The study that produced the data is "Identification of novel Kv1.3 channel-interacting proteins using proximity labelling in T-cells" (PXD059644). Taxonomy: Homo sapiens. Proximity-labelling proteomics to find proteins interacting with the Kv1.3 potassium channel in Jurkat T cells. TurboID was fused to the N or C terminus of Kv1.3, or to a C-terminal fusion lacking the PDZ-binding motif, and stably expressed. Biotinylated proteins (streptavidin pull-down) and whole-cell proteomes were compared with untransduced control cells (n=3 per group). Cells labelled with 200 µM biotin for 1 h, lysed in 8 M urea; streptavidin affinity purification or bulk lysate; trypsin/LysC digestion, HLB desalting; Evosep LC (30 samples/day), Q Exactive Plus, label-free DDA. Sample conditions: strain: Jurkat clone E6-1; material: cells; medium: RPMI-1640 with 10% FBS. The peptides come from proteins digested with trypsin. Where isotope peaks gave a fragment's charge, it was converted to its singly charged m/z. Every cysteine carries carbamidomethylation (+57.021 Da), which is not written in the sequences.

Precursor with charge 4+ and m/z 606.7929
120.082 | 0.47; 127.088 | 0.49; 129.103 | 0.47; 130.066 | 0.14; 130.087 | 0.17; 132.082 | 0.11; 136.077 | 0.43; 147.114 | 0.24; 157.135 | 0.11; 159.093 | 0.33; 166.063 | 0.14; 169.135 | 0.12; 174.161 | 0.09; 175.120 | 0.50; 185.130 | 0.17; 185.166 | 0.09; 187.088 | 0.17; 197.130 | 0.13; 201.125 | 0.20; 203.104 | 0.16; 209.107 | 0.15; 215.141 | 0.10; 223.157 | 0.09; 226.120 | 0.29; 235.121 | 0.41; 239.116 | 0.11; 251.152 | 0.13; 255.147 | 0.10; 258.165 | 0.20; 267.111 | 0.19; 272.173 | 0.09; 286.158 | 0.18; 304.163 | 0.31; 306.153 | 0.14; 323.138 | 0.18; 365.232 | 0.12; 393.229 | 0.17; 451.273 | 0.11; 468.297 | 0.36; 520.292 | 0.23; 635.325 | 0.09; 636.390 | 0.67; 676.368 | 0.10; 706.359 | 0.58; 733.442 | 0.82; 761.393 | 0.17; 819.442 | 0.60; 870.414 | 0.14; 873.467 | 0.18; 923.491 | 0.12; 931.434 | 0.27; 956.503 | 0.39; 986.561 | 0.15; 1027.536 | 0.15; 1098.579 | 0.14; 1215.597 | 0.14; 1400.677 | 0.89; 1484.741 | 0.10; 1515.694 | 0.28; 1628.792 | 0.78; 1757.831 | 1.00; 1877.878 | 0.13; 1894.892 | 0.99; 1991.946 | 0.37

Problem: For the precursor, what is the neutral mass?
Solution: 2423.142 Da [(m/z − 1.00728) × 4].

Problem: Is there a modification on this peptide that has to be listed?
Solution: No reportable modification.

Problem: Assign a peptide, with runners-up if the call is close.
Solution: VWFPHELDGQGARPHYTEER, probability 99%

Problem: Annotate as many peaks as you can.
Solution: 175.120 -> y1, 304.163 -> y2, 931.434 -> y7, 1215.597 -> y10, 1400.677 -> y12, 1515.694 -> y13, 1628.792 -> y14, 1757.831 -> y15, 1894.892 -> y16, 286.158 -> b2, 870.414 -> y15-H2O++, 1877.878 -> y16-NH3, 258.165 -> a2, 235.121 -> PH internal, 239.116 -> HE-CO internal, 267.111 -> HE internal, 120.082 -> imm. F, 136.077 -> imm. Y, 159.093 -> imm. W